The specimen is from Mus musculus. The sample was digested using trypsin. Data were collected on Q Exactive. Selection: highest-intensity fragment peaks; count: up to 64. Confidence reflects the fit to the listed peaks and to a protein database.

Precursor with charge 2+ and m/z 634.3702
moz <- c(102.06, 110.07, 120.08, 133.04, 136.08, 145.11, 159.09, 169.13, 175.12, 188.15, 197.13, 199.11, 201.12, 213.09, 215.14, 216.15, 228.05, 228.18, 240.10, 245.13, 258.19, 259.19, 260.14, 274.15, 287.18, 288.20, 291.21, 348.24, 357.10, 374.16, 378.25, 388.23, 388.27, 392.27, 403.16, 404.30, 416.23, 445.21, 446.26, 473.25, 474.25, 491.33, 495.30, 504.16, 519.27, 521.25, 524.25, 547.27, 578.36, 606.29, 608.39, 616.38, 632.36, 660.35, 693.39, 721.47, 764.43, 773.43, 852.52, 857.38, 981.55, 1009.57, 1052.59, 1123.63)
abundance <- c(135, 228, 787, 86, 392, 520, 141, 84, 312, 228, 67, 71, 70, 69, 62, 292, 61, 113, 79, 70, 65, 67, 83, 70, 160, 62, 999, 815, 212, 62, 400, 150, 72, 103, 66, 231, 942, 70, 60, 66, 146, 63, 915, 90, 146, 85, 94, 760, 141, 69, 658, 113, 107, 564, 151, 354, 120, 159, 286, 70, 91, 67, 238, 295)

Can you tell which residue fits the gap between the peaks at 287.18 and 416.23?
Between the peaks lies a gap of 129.05, matching glutamate (E), for which the residue mass is 129.04.

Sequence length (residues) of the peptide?
Its length is 9 residues.

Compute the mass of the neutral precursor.
1266.726 Da, found by subtracting 1.00728 from the m/z and multiplying the difference by 2.

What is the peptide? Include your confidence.
1. [iTRAQ4plex]-AAEMLLFGK[iTRAQ4plex] - 99%

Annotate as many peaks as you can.
y1+: 291.21
y2+: 348.24
y3+: 495.30
y4+: 608.39
y5+: 721.47
y6+: 852.52
y7+: 981.55
y8+: 1052.59
b1+: 216.15
b2+: 287.18
b3+: 416.23
b4+: 547.27
b5+: 660.35
b6+: 773.43
a1+: 188.15
a2+: 259.19
a3+: 388.23
a4+: 519.27
a5+: 632.36
internal ML: 245.13
internal AEML: 445.21
imm(E): 102.06
imm(F): 120.08
whole tag: 145.11

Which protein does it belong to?
Enoyl-CoA delta isomerase 3, peroxisomal (Eci3, Q78JN3), residues 217 to 225 (other genes whose proteins hold it: 1).

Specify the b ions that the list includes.
b1, b2, b3, b4, b5 and b6.